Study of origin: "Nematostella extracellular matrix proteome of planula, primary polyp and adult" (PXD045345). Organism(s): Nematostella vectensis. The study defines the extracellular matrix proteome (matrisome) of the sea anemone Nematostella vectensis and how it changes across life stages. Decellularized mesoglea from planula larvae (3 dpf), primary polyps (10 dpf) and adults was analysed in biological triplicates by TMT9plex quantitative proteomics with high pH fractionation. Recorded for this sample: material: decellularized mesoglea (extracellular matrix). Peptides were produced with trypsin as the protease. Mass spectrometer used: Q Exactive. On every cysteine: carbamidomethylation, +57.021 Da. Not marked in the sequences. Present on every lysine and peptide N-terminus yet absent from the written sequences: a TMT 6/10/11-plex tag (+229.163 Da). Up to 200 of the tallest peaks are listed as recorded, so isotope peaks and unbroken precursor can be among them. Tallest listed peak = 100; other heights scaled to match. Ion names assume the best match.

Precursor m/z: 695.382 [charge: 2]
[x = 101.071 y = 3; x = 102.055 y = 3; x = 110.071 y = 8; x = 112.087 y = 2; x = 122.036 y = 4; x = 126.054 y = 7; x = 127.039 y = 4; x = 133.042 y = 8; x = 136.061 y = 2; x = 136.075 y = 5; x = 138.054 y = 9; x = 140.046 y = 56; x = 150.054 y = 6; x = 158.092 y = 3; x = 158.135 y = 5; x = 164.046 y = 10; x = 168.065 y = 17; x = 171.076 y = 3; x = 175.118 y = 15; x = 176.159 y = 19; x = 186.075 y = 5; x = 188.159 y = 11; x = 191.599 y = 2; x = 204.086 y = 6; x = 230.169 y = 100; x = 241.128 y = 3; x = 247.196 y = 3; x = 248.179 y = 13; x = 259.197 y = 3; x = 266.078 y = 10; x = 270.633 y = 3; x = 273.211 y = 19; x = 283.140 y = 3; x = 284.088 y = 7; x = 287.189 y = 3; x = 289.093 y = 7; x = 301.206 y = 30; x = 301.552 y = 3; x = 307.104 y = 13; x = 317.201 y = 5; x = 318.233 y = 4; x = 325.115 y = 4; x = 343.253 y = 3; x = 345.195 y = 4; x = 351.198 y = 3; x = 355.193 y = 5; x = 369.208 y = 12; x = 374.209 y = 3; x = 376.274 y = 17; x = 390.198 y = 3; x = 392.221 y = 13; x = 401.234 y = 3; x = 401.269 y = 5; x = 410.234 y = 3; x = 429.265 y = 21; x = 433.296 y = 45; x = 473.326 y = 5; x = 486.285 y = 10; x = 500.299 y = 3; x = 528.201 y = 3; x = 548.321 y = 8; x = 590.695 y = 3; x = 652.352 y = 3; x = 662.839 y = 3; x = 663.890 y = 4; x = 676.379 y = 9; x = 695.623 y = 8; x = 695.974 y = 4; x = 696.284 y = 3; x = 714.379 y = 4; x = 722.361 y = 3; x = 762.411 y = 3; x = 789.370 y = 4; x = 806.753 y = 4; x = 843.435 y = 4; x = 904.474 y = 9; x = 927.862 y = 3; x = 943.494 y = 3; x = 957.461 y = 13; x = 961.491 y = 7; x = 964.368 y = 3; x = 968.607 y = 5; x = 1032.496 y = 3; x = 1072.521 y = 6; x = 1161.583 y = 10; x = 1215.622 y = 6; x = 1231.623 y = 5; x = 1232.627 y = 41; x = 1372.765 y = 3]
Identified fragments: y(1) +K = 376.274 | y(2) +G = 433.296 | y(3) +D = 548.321 | y(5) +GA = 676.379 | y(7) +PM = 904.474 | y(8) +G = 961.491 | b(1) +A = 301.206 | b(2) +Q = 429.265 | b(3) +G = 486.285 | b(5) +PM = 714.379 | b(8) +GAD = 957.461 | y(9)-NH3 = 1072.521 | a(1) = 273.211 | a(2) = 401.269 | int QGP = 283.140 | immonium Q = 101.071 | cleaved tag = 230.169
Call: AQGPMGADGK - 0.99
Molecular formula: C53[13C]8H102N14[15N]2O18S
Theoretical neutral mass: 1388.7488 Da
Explained intensity: 39%
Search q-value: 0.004
From protein: Fibrillar collagen NC1 domain-containing protein (NEMVEDRAFT_v1g205652, A7S288)
Residues: 600-609
Species: Nematostella vectensis
Termini: one end was not made by the enzyme